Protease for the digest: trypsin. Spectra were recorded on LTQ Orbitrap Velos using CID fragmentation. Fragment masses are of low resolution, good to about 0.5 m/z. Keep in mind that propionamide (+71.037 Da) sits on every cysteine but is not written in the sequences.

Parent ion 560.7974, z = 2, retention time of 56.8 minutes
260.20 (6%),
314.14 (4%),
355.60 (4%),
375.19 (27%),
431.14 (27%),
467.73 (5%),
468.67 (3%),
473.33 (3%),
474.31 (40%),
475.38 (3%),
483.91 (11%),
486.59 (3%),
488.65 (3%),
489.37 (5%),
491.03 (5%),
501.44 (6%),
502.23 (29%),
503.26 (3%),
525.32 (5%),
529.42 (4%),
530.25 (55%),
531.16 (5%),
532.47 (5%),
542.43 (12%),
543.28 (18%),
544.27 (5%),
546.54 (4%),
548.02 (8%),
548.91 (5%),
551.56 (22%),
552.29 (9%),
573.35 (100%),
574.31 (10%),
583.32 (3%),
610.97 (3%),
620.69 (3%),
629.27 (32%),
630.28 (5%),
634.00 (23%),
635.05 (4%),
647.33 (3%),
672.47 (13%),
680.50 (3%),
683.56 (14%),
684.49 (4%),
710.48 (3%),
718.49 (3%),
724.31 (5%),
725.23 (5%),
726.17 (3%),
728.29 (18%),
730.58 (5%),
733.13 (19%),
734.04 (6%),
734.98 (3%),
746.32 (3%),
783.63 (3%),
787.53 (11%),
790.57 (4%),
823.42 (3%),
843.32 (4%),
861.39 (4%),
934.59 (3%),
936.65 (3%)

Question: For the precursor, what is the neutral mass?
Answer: The neutral mass is 1119.580 Da, from (m/z − 1.00728) × 2.

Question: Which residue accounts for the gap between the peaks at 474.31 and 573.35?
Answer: Observed difference: 99.04. Matching residue: valine (V). Residue mass: 99.07.

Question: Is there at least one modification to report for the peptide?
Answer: No, nothing to report.

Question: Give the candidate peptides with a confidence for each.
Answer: EGFDVVVDLK, 99%

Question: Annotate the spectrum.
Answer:
y2: 260.20
y3: 375.19
b4-H2O: 431.14
y4: 474.31
y4 isotope: 475.38
b5-H2O: 530.25
b5-H2O isotope: 531.16
prec-H2O²⁺: 551.56
y5: 573.35
y5 isotope: 574.31
b6-H2O: 629.27
b6-H2O isotope: 630.28
b6: 647.33
y6: 672.47
b7-H2O: 728.29
b7: 746.32
y7: 787.53
b8-H2O: 843.32
b8: 861.39
y8: 934.59